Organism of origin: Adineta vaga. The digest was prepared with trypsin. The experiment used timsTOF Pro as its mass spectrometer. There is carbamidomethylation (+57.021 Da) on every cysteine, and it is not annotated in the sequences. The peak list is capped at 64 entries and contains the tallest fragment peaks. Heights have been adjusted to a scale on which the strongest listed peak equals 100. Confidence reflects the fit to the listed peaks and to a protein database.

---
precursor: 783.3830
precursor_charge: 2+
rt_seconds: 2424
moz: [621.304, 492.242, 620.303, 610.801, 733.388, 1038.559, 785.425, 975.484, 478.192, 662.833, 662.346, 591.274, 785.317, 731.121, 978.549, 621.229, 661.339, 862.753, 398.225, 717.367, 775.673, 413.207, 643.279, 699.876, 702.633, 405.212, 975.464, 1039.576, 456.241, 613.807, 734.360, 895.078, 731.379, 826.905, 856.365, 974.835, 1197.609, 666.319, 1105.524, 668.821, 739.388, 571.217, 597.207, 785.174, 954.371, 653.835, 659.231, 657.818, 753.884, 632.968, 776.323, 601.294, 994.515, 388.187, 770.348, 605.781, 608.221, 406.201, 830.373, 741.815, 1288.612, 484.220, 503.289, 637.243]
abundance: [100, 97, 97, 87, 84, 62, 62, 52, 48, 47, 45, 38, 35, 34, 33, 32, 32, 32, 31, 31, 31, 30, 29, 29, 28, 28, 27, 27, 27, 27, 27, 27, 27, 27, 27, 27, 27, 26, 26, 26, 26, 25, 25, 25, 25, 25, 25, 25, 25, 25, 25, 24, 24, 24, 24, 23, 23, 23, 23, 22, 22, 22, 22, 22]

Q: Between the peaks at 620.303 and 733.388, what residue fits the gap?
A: Measured gap 113.085 versus residue mass 113.084: a match to leucine or isoleucine (L/I).

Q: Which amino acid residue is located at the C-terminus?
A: Residue: arginine (R).

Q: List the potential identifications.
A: SFLNENQIQSETR (99%)

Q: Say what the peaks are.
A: 405.212: y3 | 492.242: y4 | 620.303: y5 | 733.388: y6 | 975.484: y8 | 666.319: y11^2 | 591.274: b5 | 388.187: y3-17 | 657.818: y11-17^2

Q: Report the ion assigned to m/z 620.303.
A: The signal at m/z 620.303 corresponds to y5, namely the last 5 residues (QSETR), charge 1+.